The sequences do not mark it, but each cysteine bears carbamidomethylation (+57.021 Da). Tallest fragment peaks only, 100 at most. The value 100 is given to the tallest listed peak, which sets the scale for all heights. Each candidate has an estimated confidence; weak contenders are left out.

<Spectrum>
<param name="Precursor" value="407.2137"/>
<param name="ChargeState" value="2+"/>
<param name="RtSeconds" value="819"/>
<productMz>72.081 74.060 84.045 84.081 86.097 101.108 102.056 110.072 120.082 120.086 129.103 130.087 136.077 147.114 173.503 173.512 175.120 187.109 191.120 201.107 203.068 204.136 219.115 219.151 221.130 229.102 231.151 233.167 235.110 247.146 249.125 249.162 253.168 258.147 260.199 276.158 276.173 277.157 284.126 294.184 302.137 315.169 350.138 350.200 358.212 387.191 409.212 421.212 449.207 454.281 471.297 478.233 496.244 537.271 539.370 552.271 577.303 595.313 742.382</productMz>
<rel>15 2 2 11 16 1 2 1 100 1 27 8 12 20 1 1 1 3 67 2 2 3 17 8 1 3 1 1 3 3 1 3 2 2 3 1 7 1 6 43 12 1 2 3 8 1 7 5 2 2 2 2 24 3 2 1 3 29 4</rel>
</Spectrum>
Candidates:
  AFVSDFK [0.99]
PTMs: none; Theoretical neutral mass: 812.4069 Da; Mass error: +7.4 ppm; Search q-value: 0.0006; Protein match: V-type proton ATPase subunit C (VMA5, P31412); Precursor neutral mass: 812.413 Da
Assigned peaks:
* 72.081 = Imm-V
* 84.081 = Imm-K-NH3
* 101.108 = Imm-K
* 120.082 = Imm-F
* 129.103 = y1-H2O
* 130.087 = y1-NH3
* 147.114 = y1
* 187.109 = int(VS)
* 191.120 = a2
* 203.068 = int(SD)
* 219.115 = b2
* 219.151 = int(FV-CO)
* 247.146 = int(FV)
* 276.173 = y2-H2O
* 277.157 = y2-NH3
* 284.126 = int(VSD-H2O)
* 294.184 = y2
* 302.137 = int(VSD)
* 350.138 = int(SDF)
* 409.212 = y3
* 449.207 = int(FVSD)
* 478.233 = y4-H2O
* 496.244 = y4
* 577.303 = y5-H2O
* 595.313 = y5
* 742.382 = y6

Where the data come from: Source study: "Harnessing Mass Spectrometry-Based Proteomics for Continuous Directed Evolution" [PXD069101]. Sampled organism(s): Saccharomyces cerevisiae. Yeast OrthoRep populations carrying the Arabidopsis methionine synthases AtMS1 or AtMS2 were continuously evolved under rising selenomethionine in methionine-free medium. Label-free untargeted proteomics compared evolved with unevolved (starter) populations of each enzyme to assess target enzyme abundance and host methionine metabolic adaptation. Experimental condition: method: nano C18 LC, Orbitrap Fusion DDA, label-free. Proteins were cut into peptides with trypsin. The experiment used HCD for fragmentation.